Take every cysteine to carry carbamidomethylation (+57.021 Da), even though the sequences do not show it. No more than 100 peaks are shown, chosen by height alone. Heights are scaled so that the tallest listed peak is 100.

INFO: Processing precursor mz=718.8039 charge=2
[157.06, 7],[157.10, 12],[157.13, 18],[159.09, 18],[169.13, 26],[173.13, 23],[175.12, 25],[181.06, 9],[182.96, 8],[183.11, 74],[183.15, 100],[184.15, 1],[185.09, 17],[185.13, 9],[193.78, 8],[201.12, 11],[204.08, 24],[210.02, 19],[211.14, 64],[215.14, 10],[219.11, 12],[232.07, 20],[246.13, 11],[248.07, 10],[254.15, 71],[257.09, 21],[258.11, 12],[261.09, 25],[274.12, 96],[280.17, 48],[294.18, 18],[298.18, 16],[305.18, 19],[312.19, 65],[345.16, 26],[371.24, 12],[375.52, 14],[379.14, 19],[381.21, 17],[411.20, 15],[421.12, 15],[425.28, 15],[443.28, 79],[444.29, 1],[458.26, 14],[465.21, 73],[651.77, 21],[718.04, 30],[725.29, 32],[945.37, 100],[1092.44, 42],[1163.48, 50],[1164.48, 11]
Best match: ICAFGYMECSAK (99%)
Theoretical neutral mass: 1435.5934 Da; Intensity explained: 33%; Bond coverage: 6 of 11; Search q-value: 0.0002; Order not shown by the fragments: I1-C2, G5-Y6, M7-E8, S10-K12
Ions assigned: y2-NH3+ (201.12), a2+ (246.13), b2+ (274.12), y3+ (305.18), b3+ (345.16), internal-CAF (379.14), internal-MEC (421.12), y4+ (465.21), y6+ (725.29), y8+ (945.37), y9+ (1092.44), y10+ (1163.48), y10+ isotope (1164.48)

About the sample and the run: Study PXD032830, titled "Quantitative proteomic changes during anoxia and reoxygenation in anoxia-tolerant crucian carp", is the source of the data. The study asks how the proteome of the anoxia-tolerant crucian carp responds to anoxia and reoxygenation. Brain, heart and liver from fish kept in normoxia, five days of anoxia, or five days of anoxia plus one day of reoxygenation (six fish per group) were analysed by label-free proteomics. Sample conditions: organism: Carassius carassius. Digestion enzyme: trypsin. The experiment used Q Exactive as its mass spectrometer.